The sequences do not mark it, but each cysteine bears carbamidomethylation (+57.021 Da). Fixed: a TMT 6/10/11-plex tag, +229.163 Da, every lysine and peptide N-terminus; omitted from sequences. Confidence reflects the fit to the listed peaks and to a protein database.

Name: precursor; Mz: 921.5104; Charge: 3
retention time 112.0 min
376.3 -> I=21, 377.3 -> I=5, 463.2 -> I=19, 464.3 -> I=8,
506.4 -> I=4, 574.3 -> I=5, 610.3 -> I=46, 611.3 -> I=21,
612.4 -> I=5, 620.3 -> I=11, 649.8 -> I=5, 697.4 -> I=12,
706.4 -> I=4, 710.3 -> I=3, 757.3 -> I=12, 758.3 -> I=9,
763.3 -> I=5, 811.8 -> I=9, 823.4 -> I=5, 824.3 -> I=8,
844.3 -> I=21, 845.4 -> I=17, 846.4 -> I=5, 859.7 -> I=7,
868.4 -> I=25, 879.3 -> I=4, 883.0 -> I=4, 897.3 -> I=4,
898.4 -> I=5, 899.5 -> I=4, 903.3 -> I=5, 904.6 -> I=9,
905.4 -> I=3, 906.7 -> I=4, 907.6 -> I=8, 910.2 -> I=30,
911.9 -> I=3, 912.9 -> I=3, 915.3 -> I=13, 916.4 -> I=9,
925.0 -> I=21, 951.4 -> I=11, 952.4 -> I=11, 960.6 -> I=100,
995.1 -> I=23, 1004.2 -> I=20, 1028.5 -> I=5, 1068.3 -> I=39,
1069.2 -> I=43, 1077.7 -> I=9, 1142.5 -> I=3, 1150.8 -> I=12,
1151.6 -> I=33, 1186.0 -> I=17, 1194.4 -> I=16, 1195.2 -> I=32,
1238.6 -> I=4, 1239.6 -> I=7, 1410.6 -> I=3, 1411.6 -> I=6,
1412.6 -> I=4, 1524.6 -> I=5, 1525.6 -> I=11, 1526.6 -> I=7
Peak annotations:
- y1, 376.3
- y1 iso1, 377.3
- y2, 463.2
- y2 iso1, 464.3
- y3, 610.3
- y3 iso1, 611.3
- y9 2+, 620.3
- b4, 710.3
- y4, 757.3
- b13 2+, 811.8
- b5, 823.4
- y5, 844.3
- b14 2+, 868.4
- y6-NH3, 898.4
- y6 or b15-H2O 2+, 915.3
- b15 2+, 925.0
- b6, 951.4
- y7, 1028.5
- b18-H2O 2+, 1068.3
- b19 2+, 1150.8
- b20 2+, 1194.4
- y9, 1238.6
- b11, 1410.6
- b12, 1524.6
Matches:
1) LYGFLQSGDSLNPLLASFFSK [99%]
Theoretical neutral mass: 2761.5096 Da; Precursor error: -0.1 ppm; Intensity explained: 41%; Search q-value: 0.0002; From protein: Serine/threonine-protein phosphatase 6 regulatory subunit 1 (Ppp6r1, Q7TSI3); Location: 106-126; Organism: Mus musculus; Neutral mass: 2761.509 Da

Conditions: Taxonomy: Mus musculus. The sample was digested using trypsin. Ion dissociation was performed by CID. Fragment m/z values are accurate only to about 0.5.